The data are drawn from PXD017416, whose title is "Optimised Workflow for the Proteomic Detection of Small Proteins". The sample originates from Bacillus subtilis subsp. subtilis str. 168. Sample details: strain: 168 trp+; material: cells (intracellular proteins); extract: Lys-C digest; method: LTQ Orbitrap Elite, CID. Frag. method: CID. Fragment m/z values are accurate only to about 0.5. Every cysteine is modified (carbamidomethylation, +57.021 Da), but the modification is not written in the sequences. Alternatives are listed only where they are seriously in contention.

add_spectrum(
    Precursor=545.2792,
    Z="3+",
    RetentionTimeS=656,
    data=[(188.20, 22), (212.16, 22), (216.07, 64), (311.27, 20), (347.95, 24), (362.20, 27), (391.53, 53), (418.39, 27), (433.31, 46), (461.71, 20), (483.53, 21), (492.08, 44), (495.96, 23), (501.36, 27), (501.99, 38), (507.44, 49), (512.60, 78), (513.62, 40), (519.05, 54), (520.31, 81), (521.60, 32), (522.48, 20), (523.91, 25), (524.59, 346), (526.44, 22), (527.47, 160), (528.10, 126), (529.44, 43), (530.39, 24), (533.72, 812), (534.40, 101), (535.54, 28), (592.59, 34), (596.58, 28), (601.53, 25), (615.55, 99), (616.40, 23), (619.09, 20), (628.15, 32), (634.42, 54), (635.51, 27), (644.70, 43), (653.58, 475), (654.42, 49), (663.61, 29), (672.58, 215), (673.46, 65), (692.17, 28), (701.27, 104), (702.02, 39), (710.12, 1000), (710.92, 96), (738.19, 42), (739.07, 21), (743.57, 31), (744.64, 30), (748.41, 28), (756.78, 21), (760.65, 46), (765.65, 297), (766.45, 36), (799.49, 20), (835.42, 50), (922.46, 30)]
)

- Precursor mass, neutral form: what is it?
  The neutral mass is 1632.816 Da, from (m/z − 1.00728) × 3.

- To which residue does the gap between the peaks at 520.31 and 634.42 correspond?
  They sit 114.11 apart, and that matches asparagine (N) (residue mass 114.04).

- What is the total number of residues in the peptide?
  15 residues long.

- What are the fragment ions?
  362.20 y3 +SQK
433.31 y4 +A
520.31 y5 +S
634.42 y6 +N
748.41 y7 +N
835.42 y8 +S
418.39 y8^2
922.46 y9 +S
653.58 y12^2 +NRL
710.12 y13^2 +L
216.07 b2 +NT
799.49 b7
188.20 a2
701.27 y13-18^2 or y13-17^2
635.51 y6 M+1

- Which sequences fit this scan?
  NTLNRLSSNNSASQK [99%]

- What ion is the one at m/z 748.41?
  m/z 748.41 = y7; the last 7 residues (NNSASQK), charge 1+.

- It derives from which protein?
  Flagellin (hag, P02968), residues 11 to 25.